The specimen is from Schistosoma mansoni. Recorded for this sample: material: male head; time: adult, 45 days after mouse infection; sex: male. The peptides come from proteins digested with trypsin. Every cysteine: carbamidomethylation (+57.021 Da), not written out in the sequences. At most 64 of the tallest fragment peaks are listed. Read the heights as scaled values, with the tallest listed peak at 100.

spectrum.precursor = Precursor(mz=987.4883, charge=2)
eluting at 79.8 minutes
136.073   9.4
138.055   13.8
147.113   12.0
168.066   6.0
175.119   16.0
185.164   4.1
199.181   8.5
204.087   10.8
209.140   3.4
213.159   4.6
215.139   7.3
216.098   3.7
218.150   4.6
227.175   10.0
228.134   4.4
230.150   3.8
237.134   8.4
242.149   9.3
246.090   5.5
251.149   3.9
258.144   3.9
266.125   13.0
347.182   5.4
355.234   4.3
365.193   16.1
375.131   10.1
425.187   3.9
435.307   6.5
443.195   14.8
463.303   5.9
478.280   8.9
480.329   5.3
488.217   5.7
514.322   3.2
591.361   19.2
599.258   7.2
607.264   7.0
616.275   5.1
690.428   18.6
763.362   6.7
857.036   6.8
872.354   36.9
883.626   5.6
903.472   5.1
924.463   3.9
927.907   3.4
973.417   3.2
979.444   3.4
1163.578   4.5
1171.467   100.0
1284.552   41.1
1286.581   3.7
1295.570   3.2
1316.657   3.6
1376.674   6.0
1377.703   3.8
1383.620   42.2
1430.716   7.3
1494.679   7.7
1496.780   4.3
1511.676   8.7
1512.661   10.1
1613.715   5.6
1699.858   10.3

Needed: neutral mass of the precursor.
1972.962 Da = 2 × (m/z − 1.00728).

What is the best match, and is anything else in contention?
LIVHQVIPSDSGEYTCR [secure]

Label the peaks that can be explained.
136.073 Y immonium | 175.119 y1 | 185.164 internal IV-28 | 199.181 a2 | 209.140 internal VH-28 | 213.159 internal IV | 227.175 b2 | 228.134 internal QV | 237.134 internal VH | 266.125 internal HQ | 365.193 internal VHQ | 435.307 a4 | 463.303 b4 | 478.280 internal IVHQ | 591.361 b5 | 599.258 y4 | 690.428 b6 | 872.354 y7 | 1171.467 y10 | 1284.552 y11 | 1383.620 y12 | 1511.676 y13

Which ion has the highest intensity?
Ion: y10. m/z: 1171.467. Corresponds to the last 10 residues (PSDSGEYTCR), charge 1+.

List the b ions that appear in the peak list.
b2, b4, b5 and b6.

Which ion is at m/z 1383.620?
The m/z 1383.620 peak is y12, meaning the last 12 residues (VIPSDSGEYTCR), charge 1+.